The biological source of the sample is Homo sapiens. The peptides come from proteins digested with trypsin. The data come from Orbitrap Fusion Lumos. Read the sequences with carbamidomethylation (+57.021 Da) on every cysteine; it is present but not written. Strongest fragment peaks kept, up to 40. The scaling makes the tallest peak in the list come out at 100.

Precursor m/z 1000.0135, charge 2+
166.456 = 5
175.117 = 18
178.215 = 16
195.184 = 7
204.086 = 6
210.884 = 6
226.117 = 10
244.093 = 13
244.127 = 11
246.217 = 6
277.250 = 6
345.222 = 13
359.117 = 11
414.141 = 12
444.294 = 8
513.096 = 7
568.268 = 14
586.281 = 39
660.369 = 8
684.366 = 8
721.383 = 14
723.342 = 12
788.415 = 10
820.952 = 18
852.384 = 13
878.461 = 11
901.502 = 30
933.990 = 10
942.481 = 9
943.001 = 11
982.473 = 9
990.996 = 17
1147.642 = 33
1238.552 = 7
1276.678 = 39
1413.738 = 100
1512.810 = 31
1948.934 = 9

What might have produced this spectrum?
DQDKVHEFVLQSELGVR
Estimated probability: 99%

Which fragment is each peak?
175.117 = y1, 244.093 = b2, 244.127 = int. DK, 359.117 = b3, 444.294 = y4, 568.268 = b5-H2O, 586.281 = b5, 660.369 = y6, 723.342 = b6, 788.415 = y7, 820.952 = y14 2+, 852.384 = b7, 878.461 = y15 2+, 901.502 = y8, 933.990 = y16-NH3 2+, 942.481 = y16 2+, 990.996 = p-H2O 2+, 1147.642 = y10, 1276.678 = y11, 1413.738 = y12, 1512.810 = y13

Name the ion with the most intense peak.
m/z: 1413.738 | Ion: y12 | Description: the last 12 residues (HEFVLQSELGVR), charge 1+

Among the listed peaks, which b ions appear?
b2, b3, b5, b6 and b7.

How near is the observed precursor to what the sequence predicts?
Taking 1000.0158 as the calculated m/z, the error equals -2.3 ppm.